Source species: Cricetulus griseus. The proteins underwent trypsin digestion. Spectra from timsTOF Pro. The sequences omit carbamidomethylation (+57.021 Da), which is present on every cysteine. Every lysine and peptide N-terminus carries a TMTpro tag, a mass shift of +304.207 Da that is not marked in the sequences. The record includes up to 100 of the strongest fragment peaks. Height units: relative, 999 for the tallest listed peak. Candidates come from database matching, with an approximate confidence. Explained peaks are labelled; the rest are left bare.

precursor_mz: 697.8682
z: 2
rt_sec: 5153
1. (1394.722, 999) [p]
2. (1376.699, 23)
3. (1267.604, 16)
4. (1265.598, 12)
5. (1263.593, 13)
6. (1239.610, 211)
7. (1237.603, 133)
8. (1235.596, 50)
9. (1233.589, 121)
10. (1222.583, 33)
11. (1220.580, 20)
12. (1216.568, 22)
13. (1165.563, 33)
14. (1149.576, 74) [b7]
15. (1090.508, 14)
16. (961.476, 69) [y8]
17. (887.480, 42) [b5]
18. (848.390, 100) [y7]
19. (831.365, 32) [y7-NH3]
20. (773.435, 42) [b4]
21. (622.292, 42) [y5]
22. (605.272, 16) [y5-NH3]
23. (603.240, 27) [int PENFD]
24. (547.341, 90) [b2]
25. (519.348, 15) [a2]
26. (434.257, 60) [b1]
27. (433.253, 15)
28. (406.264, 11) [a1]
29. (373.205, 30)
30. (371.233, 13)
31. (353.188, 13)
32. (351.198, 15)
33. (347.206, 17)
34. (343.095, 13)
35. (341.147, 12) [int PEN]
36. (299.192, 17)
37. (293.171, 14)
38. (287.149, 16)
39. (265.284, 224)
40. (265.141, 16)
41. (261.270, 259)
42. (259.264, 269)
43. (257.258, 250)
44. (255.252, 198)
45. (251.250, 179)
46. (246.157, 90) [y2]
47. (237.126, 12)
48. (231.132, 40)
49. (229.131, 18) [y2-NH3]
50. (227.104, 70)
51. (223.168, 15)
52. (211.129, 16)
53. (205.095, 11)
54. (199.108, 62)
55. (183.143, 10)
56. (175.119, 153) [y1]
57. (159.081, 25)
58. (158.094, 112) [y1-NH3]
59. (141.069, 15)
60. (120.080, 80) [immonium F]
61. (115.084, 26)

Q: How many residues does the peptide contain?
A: The peptide has 9 residues.

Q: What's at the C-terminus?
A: R, that is, arginine.

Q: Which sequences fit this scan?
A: ELPENFDAR
Conf.: 0.99